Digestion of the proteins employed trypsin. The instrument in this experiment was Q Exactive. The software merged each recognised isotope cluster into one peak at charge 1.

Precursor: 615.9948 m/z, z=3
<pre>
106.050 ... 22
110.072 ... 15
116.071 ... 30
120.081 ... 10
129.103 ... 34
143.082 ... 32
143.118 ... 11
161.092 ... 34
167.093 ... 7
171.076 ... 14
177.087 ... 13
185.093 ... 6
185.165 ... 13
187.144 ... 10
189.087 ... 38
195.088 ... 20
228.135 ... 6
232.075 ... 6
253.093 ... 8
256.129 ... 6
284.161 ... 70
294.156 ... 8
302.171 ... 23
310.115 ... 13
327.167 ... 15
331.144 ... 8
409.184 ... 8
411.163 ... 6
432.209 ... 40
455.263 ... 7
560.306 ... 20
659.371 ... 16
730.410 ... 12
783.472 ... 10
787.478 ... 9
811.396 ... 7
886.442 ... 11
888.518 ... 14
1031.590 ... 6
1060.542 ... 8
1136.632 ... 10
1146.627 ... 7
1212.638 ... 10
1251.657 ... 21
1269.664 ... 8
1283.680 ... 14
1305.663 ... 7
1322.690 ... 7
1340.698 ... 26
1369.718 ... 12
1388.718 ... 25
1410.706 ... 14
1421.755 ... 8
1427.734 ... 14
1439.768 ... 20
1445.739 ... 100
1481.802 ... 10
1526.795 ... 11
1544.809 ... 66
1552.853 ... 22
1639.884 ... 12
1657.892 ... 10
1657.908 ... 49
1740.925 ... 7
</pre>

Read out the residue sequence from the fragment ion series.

The precursor sits at m/z 615.9948 with charge 3+, so the neutral mass is 1844.963 Da.

y fragments, read from the C-terminus, starting with one water and one proton (19.018):
y1 106.050: +87.032 = S
y2 177.087: +71.037 = A
y ion 432.209: +255.122 = a gap, not read here
y ion 560.306: +128.097 = K
y ion 659.371: +99.065 = V
y ion 888.518: +229.147 = a gap that fits K + T (order open)
y ion 1136.632: +248.114 = a gap that fits F + T (order open)
y ion 1251.657: +115.025 = D
y ion 1388.718: +137.061 = H
y ion 1445.739: +57.021 = G
y ion 1544.809: +99.070 = V
y ion 1657.892: +113.083 = L/I
Step from the final y ion to the whole peptide (MH+): 188.08 = a gap that fits G + M, or S + T (order open)

Stepping through the b ions from the N-terminus, beginning from a proton (1.007):
b2 189.087: +188.080 = a gap that fits G + M, or S + T (order open)
b3 302.171: +113.084 = L/I
b ion 811.396: +509.225 = a gap, not read here
b ion 1740.925: +929.529 = a gap, not read here
Beyond the last b ion, up to the whole peptide (MH+, less water): 87.03 = S

Across the two ladders, b 811.396 to the complement of y 1136.632: 101.05 = T
Across the two ladders, b 811.396 to the complement of y 888.518: 147.06 = F

Partial sequence: [gap 188.080]LVGHDTF[gap 229.147]VK[gap 255.122]AS. L is written for L/I.

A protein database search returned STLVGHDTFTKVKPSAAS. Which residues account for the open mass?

ST weighs 188.080, for the gap of 188.080.
TK weighs 229.143, for the gap of 229.147.
PSA weighs 255.122, for the gap of 255.122.
Total: 1844.963 Da calculated, 1844.963 Da from the precursor.

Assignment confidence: 99%
Matched peaks: 106.050 y1 | 110.072 immonium H | 120.081 immonium F | 143.082 internal AA | 161.092 a2 | 167.093 internal GH-CO | 171.076 b2-H2O | 177.087 y2 | 185.093 internal PS | 189.087 b2 | 195.088 internal GH | 253.093 internal HD | 256.129 internal PSA | 284.161 b3-H2O | 294.156 internal VGH | 302.171 b3 | 310.115 internal GHD | 327.167 internal PSAA | 409.184 internal VGHD | 411.163 internal GHDT | 432.209 y5 | 560.306 y6 | 659.371 y7 | 811.396 b8 | 888.518 y9 | 1136.632 y11 | 1251.657 y12 | 1388.718 y13 | 1427.734 y14-H2O | 1445.739 y14 | 1526.795 y15-H2O | 1544.809 y15 | 1639.884 y16-H2O | 1657.892 y16 | 1740.925 b17